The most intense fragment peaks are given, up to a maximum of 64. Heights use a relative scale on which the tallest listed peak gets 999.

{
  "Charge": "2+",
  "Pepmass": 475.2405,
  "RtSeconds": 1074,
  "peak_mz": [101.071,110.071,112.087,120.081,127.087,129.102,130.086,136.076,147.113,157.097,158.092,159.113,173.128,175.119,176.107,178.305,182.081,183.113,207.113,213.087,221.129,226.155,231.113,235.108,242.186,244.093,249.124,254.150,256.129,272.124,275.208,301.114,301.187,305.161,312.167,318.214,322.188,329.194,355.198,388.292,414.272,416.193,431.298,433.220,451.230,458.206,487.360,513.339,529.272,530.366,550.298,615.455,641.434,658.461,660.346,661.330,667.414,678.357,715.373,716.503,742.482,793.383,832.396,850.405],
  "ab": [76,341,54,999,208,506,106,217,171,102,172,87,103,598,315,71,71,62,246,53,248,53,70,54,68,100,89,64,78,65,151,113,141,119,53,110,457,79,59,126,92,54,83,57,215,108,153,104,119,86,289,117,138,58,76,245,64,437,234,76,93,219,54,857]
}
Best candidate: VGDQVEFR, secure
Modified residues: none
Precursor mass error: -0.1 ppm
Intensity explained: 53%
Cleavages seen: 7 of 7
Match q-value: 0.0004
Source protein: Integrin beta (O3P69_015754, A0AAW0T8G8)
Protein positions: 261-268
Organism: Scylla paramamosain
Order not fixed by the main ion series: none
Assigned peaks: 101.07 (imm Q), 112.09 (imm R-NH3), 120.08 (imm F), 129.10 (a2), 157.10 (b2), 158.09 (y1-NH3), 175.12 (y1), 244.09 (internal-DQ), 272.12 (b3), 301.11 (internal-GDQ), 305.16 (y2-NH3), 322.19 (y2), 433.22 (y3-H2O), 451.23 (y3), 550.30 (y4), 660.35 (y5-H2O), 661.33 (y5-NH3), 678.36 (y5), 793.38 (y6), 832.40 (y7-H2O), 850.41 (y7)

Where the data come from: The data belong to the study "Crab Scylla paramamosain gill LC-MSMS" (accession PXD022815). The sample material stems from Scylla paramamosain. Enzyme used for proteolysis: trypsin. Data were collected with HCD fragmentation on Orbitrap Fusion Lumos.